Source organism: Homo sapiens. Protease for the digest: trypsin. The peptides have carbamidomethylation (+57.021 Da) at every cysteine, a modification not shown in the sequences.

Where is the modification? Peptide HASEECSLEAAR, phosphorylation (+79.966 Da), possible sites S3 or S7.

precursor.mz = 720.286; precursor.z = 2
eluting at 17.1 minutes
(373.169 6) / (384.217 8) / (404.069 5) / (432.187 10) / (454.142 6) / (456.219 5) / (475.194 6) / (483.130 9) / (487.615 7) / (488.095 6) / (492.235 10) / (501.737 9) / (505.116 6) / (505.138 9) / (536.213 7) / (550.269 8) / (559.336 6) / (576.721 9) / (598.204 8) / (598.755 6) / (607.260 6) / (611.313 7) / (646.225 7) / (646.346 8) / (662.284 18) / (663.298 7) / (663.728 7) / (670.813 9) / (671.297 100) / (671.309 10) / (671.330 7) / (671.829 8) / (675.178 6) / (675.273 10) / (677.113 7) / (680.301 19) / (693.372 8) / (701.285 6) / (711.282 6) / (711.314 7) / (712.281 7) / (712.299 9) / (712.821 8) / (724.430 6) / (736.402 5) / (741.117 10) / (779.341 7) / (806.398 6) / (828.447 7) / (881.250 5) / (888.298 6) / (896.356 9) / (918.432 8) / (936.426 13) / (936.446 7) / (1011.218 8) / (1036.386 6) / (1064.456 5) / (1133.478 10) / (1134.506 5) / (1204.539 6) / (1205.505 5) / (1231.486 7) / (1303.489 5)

Looking at b4 at 505.138, y6 at 646.346 and y7 at 806.398, the match is with S3, not with S7. The modification is located at S3, i.e. HAS[Phospho]EECSLEAAR.

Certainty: 98%
Ion assignments: 505.138 [b4] | 536.213 [b5-H3PO4] | 646.346 [y6] | 671.297 [prec-H3PO4^2] | 711.282 [prec-H2O^2] | 806.398 [y7] | 881.250 [b7] | 896.356 [b8-H3PO4] | 1064.456 [y9] | 1133.478 [y10-H3PO4] | 1204.539 [y11-H3PO4] | 1231.486 [y10]